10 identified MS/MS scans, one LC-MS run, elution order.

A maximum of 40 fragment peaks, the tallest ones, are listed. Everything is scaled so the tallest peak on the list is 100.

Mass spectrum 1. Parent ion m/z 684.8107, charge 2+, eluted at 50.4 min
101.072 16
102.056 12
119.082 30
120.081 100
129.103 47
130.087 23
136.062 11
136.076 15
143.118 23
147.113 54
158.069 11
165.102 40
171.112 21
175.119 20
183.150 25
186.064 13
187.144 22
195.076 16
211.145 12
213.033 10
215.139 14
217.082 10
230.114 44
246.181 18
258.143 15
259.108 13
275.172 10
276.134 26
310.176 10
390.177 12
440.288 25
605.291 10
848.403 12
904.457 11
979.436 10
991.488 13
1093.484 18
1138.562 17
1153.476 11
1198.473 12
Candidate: FQNMTEDEVQK
Confidence in the match: high
Error: +3.0 ppm | Cleavages seen: 5 of 10 | Protein's organism: Caenorhabditis elegans | Order not shown by the fragments: F1-Q2, T5-V9
Peaks accounted for:
101.072 16 Q immonium
102.056 12 E immonium
119.082 30 unknown
120.081 100 F immonium
129.103 47 y1-18
130.087 23 y1-17
136.062 11 unknown
136.076 15 unknown
143.118 23 unknown
147.113 54 y1
158.069 11 unknown
165.102 40 unknown
171.112 21 unknown
175.119 20 unknown
183.150 25 unknown
186.064 13 unknown
187.144 22 unknown
195.076 16 unknown
211.145 12 unknown
213.033 10 unknown
215.139 14 unknown
217.082 10 unknown
230.114 44 unknown
246.181 18 unknown
258.143 15 y2-17
259.108 13 b2-17
275.172 10 y2
276.134 26 b2
310.176 10 unknown
390.177 12 b3
440.288 25 unknown
605.291 10 unknown
848.403 12 y7
904.457 11 unknown
979.436 10 y8
991.488 13 unknown
1093.484 18 y9
1138.562 17 unknown
1153.476 11 unknown
1198.473 12 unknown

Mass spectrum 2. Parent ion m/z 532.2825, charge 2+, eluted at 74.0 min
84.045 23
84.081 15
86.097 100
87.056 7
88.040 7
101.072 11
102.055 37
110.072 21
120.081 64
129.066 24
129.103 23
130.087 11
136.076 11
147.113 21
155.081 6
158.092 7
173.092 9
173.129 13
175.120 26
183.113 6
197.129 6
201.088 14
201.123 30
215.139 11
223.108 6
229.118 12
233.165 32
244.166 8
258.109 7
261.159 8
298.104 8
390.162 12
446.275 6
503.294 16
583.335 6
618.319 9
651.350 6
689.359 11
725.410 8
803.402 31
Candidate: LFNADINTR
Confidence in the match: high
Error: +4.4 ppm | Cleavages seen: 5 of 8 | Protein's organism: Caenorhabditis elegans | Order not shown by the fragments: L1-F2, I6-T8
Peaks accounted for:
84.045 23 unknown
84.081 15 unknown
86.097 100 L/I immonium
87.056 7 N immonium
88.040 7 D immonium
101.072 11 unknown
102.055 37 unknown
110.072 21 unknown
120.081 64 F immonium
129.066 24 unknown
129.103 23 unknown
130.087 11 unknown
136.076 11 unknown
147.113 21 unknown
155.081 6 unknown
158.092 7 y1-17
173.092 9 unknown
173.129 13 unknown
175.120 26 y1
183.113 6 unknown
197.129 6 unknown
201.088 14 unknown
201.123 30 internal DI-28
215.139 11 unknown
223.108 6 unknown
229.118 12 internal DI
233.165 32 a2
244.166 8 unknown
258.109 7 unknown
261.159 8 b2
298.104 8 unknown
390.162 12 unknown
446.275 6 unknown
503.294 16 y4
583.335 6 unknown
618.319 9 y5
651.350 6 unknown
689.359 11 y6
725.410 8 unknown
803.402 31 y7

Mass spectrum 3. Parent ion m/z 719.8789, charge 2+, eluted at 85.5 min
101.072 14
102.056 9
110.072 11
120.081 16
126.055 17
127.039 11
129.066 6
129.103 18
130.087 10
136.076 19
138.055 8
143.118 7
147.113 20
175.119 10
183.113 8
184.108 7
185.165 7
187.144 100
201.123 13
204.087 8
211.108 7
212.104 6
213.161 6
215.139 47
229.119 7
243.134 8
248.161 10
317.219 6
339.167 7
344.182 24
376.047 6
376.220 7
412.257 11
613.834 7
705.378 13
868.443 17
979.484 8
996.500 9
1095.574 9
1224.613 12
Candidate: TIEVQYSELQTK
Confidence in the match: high
Error: +5.6 ppm | Cleavages seen: 8 of 11 | Protein's organism: Caenorhabditis elegans | Order not shown by the fragments: T1-I2, S7-L9
Peaks accounted for:
101.072 14 Q immonium
102.056 9 E immonium
110.072 11 unknown
120.081 16 unknown
126.055 17 unknown
127.039 11 unknown
129.066 6 unknown
129.103 18 y1-18
130.087 10 y1-17
136.076 19 Y immonium
138.055 8 unknown
143.118 7 unknown
147.113 20 y1
175.119 10 unknown
183.113 8 unknown
184.108 7 unknown
185.165 7 unknown
187.144 100 a2
201.123 13 internal EV-28
204.087 8 unknown
211.108 7 internal EV-18
212.104 6 unknown
213.161 6 unknown
215.139 47 b2
229.119 7 internal EV
243.134 8 internal IE
248.161 10 y2
317.219 6 unknown
339.167 7 unknown
344.182 24 b3
376.047 6 unknown
376.220 7 y3
412.257 11 unknown
613.834 7 unknown
705.378 13 y6
868.443 17 y7
979.484 8 unknown
996.500 9 y8
1095.574 9 y9
1224.613 12 y10

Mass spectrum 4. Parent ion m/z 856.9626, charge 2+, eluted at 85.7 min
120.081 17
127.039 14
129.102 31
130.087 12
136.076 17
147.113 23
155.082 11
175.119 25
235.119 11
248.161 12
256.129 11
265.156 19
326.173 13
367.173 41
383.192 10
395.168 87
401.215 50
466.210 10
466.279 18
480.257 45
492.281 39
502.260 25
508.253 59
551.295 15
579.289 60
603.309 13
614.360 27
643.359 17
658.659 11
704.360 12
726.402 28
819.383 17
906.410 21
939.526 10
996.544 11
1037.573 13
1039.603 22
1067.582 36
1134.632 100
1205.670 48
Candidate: AADHIAPPITPHPFTK
Confidence in the match: high
Error: +3.5 ppm | Cleavages seen: 7 of 15 | Protein's organism: Caenorhabditis elegans | Order not shown by the fragments: A1-H4, P8-H12, P13-F14
Peaks accounted for:
120.081 17 F immonium
127.039 14 unknown
129.102 31 y1-18
130.087 12 y1-17
136.076 17 unknown
147.113 23 y1
155.082 11 unknown
175.119 25 unknown
235.119 11 internal PH
248.161 12 y2
256.129 11 unknown
265.156 19 unknown
326.173 13 unknown
367.173 41 a4
383.192 10 unknown
395.168 87 b4
401.215 50 unknown
466.210 10 unknown
466.279 18 unknown
480.257 45 a5
492.281 39 y4
502.260 25 unknown
508.253 59 b5
551.295 15 a6
579.289 60 b6
603.309 13 unknown
614.360 27 unknown
643.359 17 internal PPITPH
658.659 11 unknown
704.360 12 unknown
726.402 28 unknown
819.383 17 unknown
906.410 21 unknown
939.526 10 unknown
996.544 11 unknown
1037.573 13 y9
1039.603 22 unknown
1067.582 36 unknown
1134.632 100 y10
1205.670 48 y11

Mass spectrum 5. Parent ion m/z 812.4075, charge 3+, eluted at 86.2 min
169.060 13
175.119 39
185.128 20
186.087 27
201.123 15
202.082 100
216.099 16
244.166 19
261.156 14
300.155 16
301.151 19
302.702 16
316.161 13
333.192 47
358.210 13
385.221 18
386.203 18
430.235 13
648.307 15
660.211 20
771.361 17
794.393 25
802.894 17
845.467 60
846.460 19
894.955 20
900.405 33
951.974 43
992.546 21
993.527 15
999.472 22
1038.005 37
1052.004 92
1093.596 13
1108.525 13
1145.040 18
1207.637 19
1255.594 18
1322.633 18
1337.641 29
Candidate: RLDQEEEVVPAIRHDDAEWK
Confidence in the match: fairly high
Error: +5.3 ppm | Cleavages seen: 9 of 19 | Protein's organism: Caenorhabditis elegans | Order not shown by the fragments: R1-D3, Q4-E6, P10-D15, A17-E18
Peaks accounted for:
169.060 13 unknown
175.119 39 unknown
185.128 20 unknown
186.087 27 unknown
201.123 15 unknown
202.082 100 unknown
216.099 16 unknown
244.166 19 unknown
261.156 14 unknown
300.155 16 unknown
301.151 19 unknown
302.702 16 unknown
316.161 13 y2-17
333.192 47 y2
358.210 13 unknown
385.221 18 b3
386.203 18 unknown
430.235 13 unknown
648.307 15 y5
660.211 20 unknown
771.361 17 b6
794.393 25 unknown
802.894 17 unknown
845.467 60 unknown
846.460 19 unknown
894.955 20 unknown
900.405 33 b7
951.974 43 b16(2+)
992.546 21 unknown
993.527 15 unknown
999.472 22 b8
1038.005 37 unknown
1052.004 92 b18(2+)
1093.596 13 unknown
1108.525 13 unknown
1145.040 18 b19(2+)
1207.637 19 unknown
1255.594 18 unknown
1322.633 18 unknown
1337.641 29 y11

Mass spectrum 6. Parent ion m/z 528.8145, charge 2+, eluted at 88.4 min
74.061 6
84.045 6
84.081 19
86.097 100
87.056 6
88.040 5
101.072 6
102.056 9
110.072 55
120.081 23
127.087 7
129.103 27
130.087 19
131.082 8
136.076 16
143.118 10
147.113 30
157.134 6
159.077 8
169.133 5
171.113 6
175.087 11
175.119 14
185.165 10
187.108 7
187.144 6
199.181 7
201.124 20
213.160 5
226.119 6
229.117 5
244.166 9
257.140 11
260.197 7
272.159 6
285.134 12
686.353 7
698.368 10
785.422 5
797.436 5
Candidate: HFLSVNVIK
Confidence in the match: high
Error: +1.6 ppm | Cleavages seen: 4 of 8 | Protein's organism: Caenorhabditis elegans | Order not shown by the fragments: H1-F2, L3-N6
Peaks accounted for:
74.061 6 unknown
84.045 6 unknown
84.081 19 K-17 immonium
86.097 100 L/I immonium
87.056 6 N immonium
88.040 5 unknown
101.072 6 unknown
102.056 9 unknown
110.072 55 H immonium
120.081 23 F immonium
127.087 7 unknown
129.103 27 y1-18
130.087 19 y1-17
131.082 8 unknown
136.076 16 unknown
143.118 10 unknown
147.113 30 y1
157.134 6 unknown
159.077 8 unknown
169.133 5 unknown
171.113 6 unknown
175.087 11 unknown
175.119 14 unknown
185.165 10 internal VI-28
187.108 7 internal SV
187.144 6 unknown
199.181 7 unknown
201.124 20 internal LS
213.160 5 internal VI
226.119 6 unknown
229.117 5 unknown
244.166 9 unknown
257.140 11 a2
260.197 7 y2
272.159 6 unknown
285.134 12 b2
686.353 7 unknown
698.368 10 b6
785.422 5 unknown
797.436 5 b7

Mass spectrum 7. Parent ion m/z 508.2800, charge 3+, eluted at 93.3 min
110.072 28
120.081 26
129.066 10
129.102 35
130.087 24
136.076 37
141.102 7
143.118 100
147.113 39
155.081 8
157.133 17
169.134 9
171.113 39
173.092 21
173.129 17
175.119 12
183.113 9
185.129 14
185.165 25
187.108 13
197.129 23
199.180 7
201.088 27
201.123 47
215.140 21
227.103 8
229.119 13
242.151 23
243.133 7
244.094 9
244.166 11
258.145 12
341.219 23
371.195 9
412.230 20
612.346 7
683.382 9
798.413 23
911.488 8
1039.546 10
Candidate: GIAEIGAIDATVHQK
Confidence in the match: high
Error: +2.0 ppm | Cleavages seen: 10 of 14 | Protein's organism: Caenorhabditis elegans | Order not shown by the fragments: G1-I2, G6-A7, T11-V12, H13-Q14
Peaks accounted for:
110.072 28 H immonium
120.081 26 unknown
129.066 10 internal GA
129.102 35 y1-18
130.087 24 y1-17
136.076 37 unknown
141.102 7 unknown
143.118 100 a2
147.113 39 y1
155.081 8 internal AT-18
157.133 17 internal IA-28
169.134 9 unknown
171.113 39 b2
173.092 21 internal AT
173.129 17 internal TV-28
175.119 12 unknown
183.113 9 internal TV-18
185.129 14 internal IA
185.165 25 unknown
187.108 13 unknown
197.129 23 unknown
199.180 7 unknown
201.088 27 internal AE
201.123 47 internal TV
215.140 21 internal EI-28
227.103 8 unknown
229.119 13 internal ID
242.151 23 b3
243.133 7 internal EI
244.094 9 unknown
244.166 11 unknown
258.145 12 y2-17
341.219 23 unknown
371.195 9 b4
412.230 20 y3
612.346 7 b7
683.382 9 y6
798.413 23 y7
911.488 8 b10
1039.546 10 y10

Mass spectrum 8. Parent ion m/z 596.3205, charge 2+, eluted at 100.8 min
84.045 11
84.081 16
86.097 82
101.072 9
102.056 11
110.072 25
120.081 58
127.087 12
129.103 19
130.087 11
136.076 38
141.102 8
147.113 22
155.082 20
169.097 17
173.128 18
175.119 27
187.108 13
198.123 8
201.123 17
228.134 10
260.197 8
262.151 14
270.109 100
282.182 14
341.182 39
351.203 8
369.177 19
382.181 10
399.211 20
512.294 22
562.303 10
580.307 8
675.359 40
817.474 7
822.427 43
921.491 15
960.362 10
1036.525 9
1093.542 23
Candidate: INM(ox)SLDEIIK
Confidence in the match: fairly high
Error: +4.0 ppm | Cleavages seen: 4 of 9 | Protein's organism: Caenorhabditis elegans | Order not shown by the fragments: I1-N2, S4-I8
Peaks accounted for:
84.045 11 E-18 immonium
84.081 16 K-17 immonium
86.097 82 L/I immonium
101.072 9 unknown
102.056 11 E immonium
110.072 25 unknown
120.081 58 unknown
127.087 12 unknown
129.103 19 y1-18
130.087 11 y1-17
136.076 38 unknown
141.102 8 unknown
147.113 22 y1
155.082 20 unknown
169.097 17 unknown
173.128 18 unknown
175.119 27 unknown
187.108 13 unknown
198.123 8 unknown
201.123 17 unknown
228.134 10 b2
260.197 8 y2
262.151 14 unknown
270.109 100 unknown
282.182 14 unknown
341.182 39 unknown
351.203 8 unknown
369.177 19 unknown
382.181 10 unknown
399.211 20 unknown
512.294 22 unknown
562.303 10 unknown
580.307 8 unknown
675.359 40 unknown
817.474 7 y7
822.427 43 unknown
921.491 15 unknown
960.362 10 unknown
1036.525 9 unknown
1093.542 23 unknown

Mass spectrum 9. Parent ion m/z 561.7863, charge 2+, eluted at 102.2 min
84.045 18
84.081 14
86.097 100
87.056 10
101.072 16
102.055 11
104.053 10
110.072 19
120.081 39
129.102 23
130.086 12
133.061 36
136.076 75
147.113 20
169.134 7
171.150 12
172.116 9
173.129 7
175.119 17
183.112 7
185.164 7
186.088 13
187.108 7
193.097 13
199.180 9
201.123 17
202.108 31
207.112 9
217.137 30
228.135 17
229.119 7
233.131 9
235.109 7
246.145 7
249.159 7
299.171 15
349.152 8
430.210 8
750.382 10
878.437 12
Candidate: VQAMVGQYLN
Confidence in the match: high
Error: +3.7 ppm | Cleavages seen: 5 of 9 | Protein's organism: Caenorhabditis elegans | Order not shown by the fragments: V1-Q2, V5-Y8
Peaks accounted for:
84.045 18 Q-17 immonium
84.081 14 unknown
86.097 100 L/I immonium
87.056 10 N immonium
101.072 16 Q immonium
102.055 11 unknown
104.053 10 M immonium
110.072 19 unknown
120.081 39 unknown
129.102 23 unknown
130.086 12 unknown
133.061 36 y1
136.076 75 Y immonium
147.113 20 unknown
169.134 7 unknown
171.150 12 unknown
172.116 9 unknown
173.129 7 unknown
175.119 17 unknown
183.112 7 unknown
185.164 7 unknown
186.088 13 unknown
187.108 7 unknown
193.097 13 unknown
199.180 9 unknown
201.123 17 unknown
202.108 31 unknown
207.112 9 unknown
217.137 30 unknown
228.135 17 b2
229.119 7 y2-17
233.131 9 unknown
235.109 7 unknown
246.145 7 y2
249.159 7 unknown
299.171 15 b3
349.152 8 internal GQY
430.210 8 b4
750.382 10 unknown
878.437 12 unknown

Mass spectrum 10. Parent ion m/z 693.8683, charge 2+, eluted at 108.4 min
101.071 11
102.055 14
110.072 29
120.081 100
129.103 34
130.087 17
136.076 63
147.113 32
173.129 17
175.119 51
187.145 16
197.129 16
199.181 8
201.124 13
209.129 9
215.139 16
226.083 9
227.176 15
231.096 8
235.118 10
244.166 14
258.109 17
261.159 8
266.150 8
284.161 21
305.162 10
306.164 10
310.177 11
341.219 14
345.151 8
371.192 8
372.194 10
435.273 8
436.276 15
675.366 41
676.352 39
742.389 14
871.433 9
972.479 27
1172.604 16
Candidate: LTSITEYYLQR
Confidence in the match: high
Error: +2.1 ppm | Cleavages seen: 5 of 10 | Protein's organism: Caenorhabditis elegans | Order not shown by the fragments: L1-T2, S3-I4, Y7-Q10
Peaks accounted for:
101.071 11 Q immonium
102.055 14 E immonium
110.072 29 unknown
120.081 100 unknown
129.103 34 unknown
130.087 17 unknown
136.076 63 Y immonium
147.113 32 unknown
173.129 17 unknown
175.119 51 y1
187.145 16 a2
197.129 16 b2-18
199.181 8 unknown
201.124 13 unknown
209.129 9 unknown
215.139 16 b2
226.083 9 unknown
227.176 15 unknown
231.096 8 unknown
235.118 10 unknown
244.166 14 unknown
258.109 17 unknown
261.159 8 unknown
266.150 8 unknown
284.161 21 b3-18
305.162 10 unknown
306.164 10 unknown
310.177 11 unknown
341.219 14 unknown
345.151 8 unknown
371.192 8 unknown
372.194 10 unknown
435.273 8 unknown
436.276 15 unknown
675.366 41 unknown
676.352 39 unknown
742.389 14 y5
871.433 9 y6
972.479 27 y7
1172.604 16 y9

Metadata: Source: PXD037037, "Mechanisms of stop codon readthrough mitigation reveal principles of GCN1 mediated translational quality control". Organisms in this study: Caenorhabditis elegans and Homo sapiens. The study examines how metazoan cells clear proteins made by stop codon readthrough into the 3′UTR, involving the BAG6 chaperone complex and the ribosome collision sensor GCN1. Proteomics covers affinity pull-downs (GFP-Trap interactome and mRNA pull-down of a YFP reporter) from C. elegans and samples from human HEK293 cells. Protease used: trypsin. Spectra from Q Exactive HF, fragmentation method HCD.